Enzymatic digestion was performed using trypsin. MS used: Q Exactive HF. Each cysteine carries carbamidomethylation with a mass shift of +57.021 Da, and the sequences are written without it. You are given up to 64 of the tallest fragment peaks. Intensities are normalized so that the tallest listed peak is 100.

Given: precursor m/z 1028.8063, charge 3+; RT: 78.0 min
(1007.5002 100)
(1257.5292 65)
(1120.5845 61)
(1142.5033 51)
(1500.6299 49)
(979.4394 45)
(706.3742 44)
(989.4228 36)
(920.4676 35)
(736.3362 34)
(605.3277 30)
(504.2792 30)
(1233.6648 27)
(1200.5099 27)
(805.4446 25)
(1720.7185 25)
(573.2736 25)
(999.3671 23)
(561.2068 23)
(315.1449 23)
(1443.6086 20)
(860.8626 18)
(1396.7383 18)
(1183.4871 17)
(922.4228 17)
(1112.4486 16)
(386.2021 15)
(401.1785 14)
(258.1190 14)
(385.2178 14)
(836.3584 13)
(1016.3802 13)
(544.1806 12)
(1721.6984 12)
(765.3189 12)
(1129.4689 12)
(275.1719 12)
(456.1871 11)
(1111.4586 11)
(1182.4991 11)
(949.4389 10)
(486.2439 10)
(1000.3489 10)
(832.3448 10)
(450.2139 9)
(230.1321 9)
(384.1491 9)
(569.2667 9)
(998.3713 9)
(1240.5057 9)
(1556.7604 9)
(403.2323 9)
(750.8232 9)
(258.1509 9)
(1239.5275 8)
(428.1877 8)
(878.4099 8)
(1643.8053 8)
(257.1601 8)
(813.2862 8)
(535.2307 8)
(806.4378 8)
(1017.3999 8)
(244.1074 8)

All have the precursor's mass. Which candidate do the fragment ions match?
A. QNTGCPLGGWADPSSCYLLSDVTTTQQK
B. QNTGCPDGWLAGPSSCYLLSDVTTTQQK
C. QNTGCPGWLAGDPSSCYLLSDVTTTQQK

Answer: B
The b and y ions that match come to 17 for A, 19 for B and 17 for C.

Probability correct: 99%
Peak annotations: 244.1074: internal GW, 257.1601: y2-H2O, 275.1719: y2, 384.1491: b4-NH3, 385.2178: y3-H2O, 386.2021: y3-NH3, 401.1785: b4, 403.2323: y3, 456.1871: internal PDGW, 504.2792: y4, 544.1806: b5-NH3, 561.2068: b5, 605.3277: y5, 706.3742: y6, 805.4446: y7, 813.2862: b8-NH3, 920.4676: y8, 998.3713: b9-H2O, 999.3671: b9-NH3, 1007.5002: y9, 1016.3802: b9, 1111.4586: b10-H2O, 1112.4486: b10-NH3, 1120.5845: y10, 1129.4689: b10, 1182.4991: b11-H2O, 1183.4871: b11-NH3, 1200.5099: b11, 1233.6648: y11, 1239.5275: b12-H2O, 1240.5057: b12-NH3, 1257.5292: b12, 1396.7383: y12, 1556.7604: y13, 1643.8053: y14